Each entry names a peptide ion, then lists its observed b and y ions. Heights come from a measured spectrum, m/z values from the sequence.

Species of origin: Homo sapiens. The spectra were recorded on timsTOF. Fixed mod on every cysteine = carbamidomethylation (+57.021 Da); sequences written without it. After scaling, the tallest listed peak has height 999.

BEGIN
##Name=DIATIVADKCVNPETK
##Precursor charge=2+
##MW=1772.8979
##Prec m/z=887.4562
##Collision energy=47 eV
idx	Mass	Abund	assignment
1	300.155	999	b3
2	401.203	960	b4
3	474.256	754	y4
4	248.160	666	y2
5	514.287	656	b5
6	588.299	460	y5
7	229.118	431	b2
8	687.367	421	y6
9	1090.520	421	y9
10	975.493	411	y8
11	799.420	313	b8
12	847.398	313	y7
13	1161.557	294	y10
14	1260.625	196	y11
END

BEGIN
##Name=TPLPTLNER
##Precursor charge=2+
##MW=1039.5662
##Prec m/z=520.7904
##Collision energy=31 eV
idx	Mass	Abund	assignment
1	729.389	999	y6
2	842.473	324	y7
3	632.336	319	y5
4	531.289	273	y4
5	312.192	247	b3
6	418.204	133	y3
7	939.526	76	y8
END

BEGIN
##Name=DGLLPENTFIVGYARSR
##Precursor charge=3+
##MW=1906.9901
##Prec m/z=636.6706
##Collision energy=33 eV
idx	Mass	Abund	assignment
1	811.936	999	y14²⁺
2	868.478	419	y15²⁺
3	489.289	404	y4
4	755.394	395	y13²⁺
5	286.140	295	b3
6	585.325	295	y10²⁺
7	709.374	257	y6
8	625.319	205	b6
9	1199.631	124	b11
END

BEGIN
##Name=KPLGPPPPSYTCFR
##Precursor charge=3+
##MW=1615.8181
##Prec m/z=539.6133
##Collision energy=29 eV
idx	Mass	Abund	assignment
1	493.313	999	b5
2	930.414	768	y7
3	514.237	745	y8²⁺
4	339.239	581	b3
5	396.261	507	b4
6	583.266	462	y4
7	696.342	365	y12²⁺
8	746.329	224	y5
9	871.504	224	b9
10	1124.519	75	y9
END

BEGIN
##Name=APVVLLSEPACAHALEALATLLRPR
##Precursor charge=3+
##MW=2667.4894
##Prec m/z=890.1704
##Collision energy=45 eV
idx	Mass	Abund	assignment
1	1038.555	999	y19²⁺
2	268.166	913	b3
3	480.318	818	b5
4	1095.097	775	y20²⁺
5	995.039	766	y18²⁺
6	766.457	680	y14²⁺
7	367.234	672	b4
8	1151.639	603	y21²⁺
9	930.517	508	y17²⁺
10	1250.707	500	y23²⁺
11	680.434	388	b7
12	939.610	388	y8
13	906.529	370	b9
14	809.477	362	b8
15	1201.173	301	y22²⁺
16	826.526	284	y7
17	593.402	95	b6
END